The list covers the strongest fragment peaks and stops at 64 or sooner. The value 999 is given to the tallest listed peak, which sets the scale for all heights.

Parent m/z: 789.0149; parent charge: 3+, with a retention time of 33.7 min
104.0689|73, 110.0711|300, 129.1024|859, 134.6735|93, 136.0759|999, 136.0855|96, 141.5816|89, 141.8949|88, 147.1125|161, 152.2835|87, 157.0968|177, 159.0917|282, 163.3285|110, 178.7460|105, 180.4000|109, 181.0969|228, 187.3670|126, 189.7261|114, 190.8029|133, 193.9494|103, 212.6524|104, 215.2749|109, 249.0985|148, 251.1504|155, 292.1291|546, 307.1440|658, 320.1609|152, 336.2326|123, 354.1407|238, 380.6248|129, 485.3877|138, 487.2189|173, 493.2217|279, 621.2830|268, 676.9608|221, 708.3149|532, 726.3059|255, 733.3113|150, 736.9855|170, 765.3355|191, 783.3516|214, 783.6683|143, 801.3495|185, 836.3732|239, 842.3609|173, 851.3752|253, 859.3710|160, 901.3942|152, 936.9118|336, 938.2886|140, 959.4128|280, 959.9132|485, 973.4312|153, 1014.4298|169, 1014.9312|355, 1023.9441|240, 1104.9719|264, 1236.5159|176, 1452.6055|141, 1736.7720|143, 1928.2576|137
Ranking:
#1 GVYQSEHLFESDHQSGAWC[+57.0215]K, probability 0.99
PTMs: carbamidomethylation on C19
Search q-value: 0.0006
Precursor neutral mass: 2364.023 Da
Order taken from the database: G1-V2, S5-E6, F9-D12
Assignments:
* 147.1125 = y1
* 307.1440 = y2
* 493.2217 = y3
* 621.2830 = y5
* 708.3149 = y6
* 836.3732 = y7
* 973.4312 = y8
* 487.2189 = y8^2
* 726.3059 = y12^2
* 851.3752 = y14^2
* 959.4128 = y16^2
* 1104.9719 = y18^2
* 736.9855 = y18^3
* 157.0968 = b2
* 320.1609 = b3
* 801.3495 = b7
* 765.3355 = b13^2
* 901.3942 = b16^2
* 936.9118 = b17^2
* 842.3609 = y14-18^2
* 1014.4298 = y17-18^2
* 1014.9312 = y17-17^2
* 129.1024 = a2
* 251.1504 = internal HL
* 292.1291 = internal YQ
* 354.1407 = internal SEH
* 110.0711 = immonium H
* 136.0759 = immonium Y
* 159.0917 = immonium W
* 959.9132 = y16^2+i

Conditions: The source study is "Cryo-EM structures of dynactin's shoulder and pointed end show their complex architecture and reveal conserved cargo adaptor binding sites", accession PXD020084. The sample is from Homo sapiens. Conditions of this sample: run type: fraction series; material: purified dynactin complex from brain; treatment: BS3 crosslinking; dose: 1.5 mM BS3; time: 2 hours crosslinking at 4 °C; extract: strong cation exchange crosslink enrichment; fraction: SCX fractions 20-21. Proteolysis: trypsin. The experiment used Orbitrap Fusion Lumos as its mass spectrometer.